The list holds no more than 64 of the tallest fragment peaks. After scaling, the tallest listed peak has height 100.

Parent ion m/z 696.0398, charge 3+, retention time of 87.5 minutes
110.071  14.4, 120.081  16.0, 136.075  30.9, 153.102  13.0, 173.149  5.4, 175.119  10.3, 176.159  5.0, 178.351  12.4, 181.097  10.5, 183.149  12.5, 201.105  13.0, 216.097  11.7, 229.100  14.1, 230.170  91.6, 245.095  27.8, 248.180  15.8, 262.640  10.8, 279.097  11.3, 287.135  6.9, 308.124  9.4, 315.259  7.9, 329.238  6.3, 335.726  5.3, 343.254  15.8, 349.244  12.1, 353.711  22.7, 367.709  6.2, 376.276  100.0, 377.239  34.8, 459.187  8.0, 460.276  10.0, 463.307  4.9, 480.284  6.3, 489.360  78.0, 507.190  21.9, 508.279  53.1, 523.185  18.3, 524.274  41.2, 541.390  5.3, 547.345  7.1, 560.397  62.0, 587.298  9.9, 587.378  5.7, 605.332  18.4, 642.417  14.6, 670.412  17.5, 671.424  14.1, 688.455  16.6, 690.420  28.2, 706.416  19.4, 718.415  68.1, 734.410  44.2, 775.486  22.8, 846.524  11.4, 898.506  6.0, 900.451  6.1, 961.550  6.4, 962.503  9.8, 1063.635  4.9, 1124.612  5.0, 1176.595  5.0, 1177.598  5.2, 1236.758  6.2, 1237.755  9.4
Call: (tmt)-FMPIPM(ox)YDASQALK(tmt), 0.55; (tmt)-FM(ox)PIPMYDASQALK(tmt), 0.40
Protein: F-actin-uncapping protein LRRC16A (CARMIL1, Q5VZK9)
Location: 631-644
Taxon: Homo sapiens
Precursor neutral mass: 2085.098 Da
Peak assignments, assuming the first: [(376.276, "y1 +K(tmt)"), (489.360, "y2 +L"), (560.397, "y3 +A"), (688.455, "y4 +Q"), (775.486, "y5 +S"), (846.524, "y6 +A"), (961.550, "y7 +D"), (1124.612, "y8 +Y"), (377.239, "b1 +(tmt)-F"), (508.279, "b2 +M"), (605.332, "b3 +P"), (718.415, "b4 +I"), (962.503, "b6 +PM(ox)"), (671.424, "y4-NH3"), (898.506, "b6-CH4SO"), (1176.595, "b8-CH4SO"), (349.244, "a1"), (480.284, "a2"), (690.420, "a4"), (201.105, "internal MP-CO"), (216.097, "internal SQ"), (229.100, "internal MP"), (245.095, "internal PM(ox)"), (279.097, "internal YD"), (287.135, "internal ASQ"), (523.185, "internal PM(ox)YD"), (120.081, "immonium F"), (136.075, "immonium Y"), (230.170, "intact tag"), (1177.598, "b8-CH4SO iso1")]

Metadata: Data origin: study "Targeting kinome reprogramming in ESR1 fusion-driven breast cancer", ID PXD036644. The study's record names Homo sapiens and Mus musculus. Sample conditions: material: patient-derived xenograft tumor; clinical group: ER-positive breast cancer; fraction: 04. Proteolysis: trypsin. Run on LTQ Orbitrap, fragmented with HCD.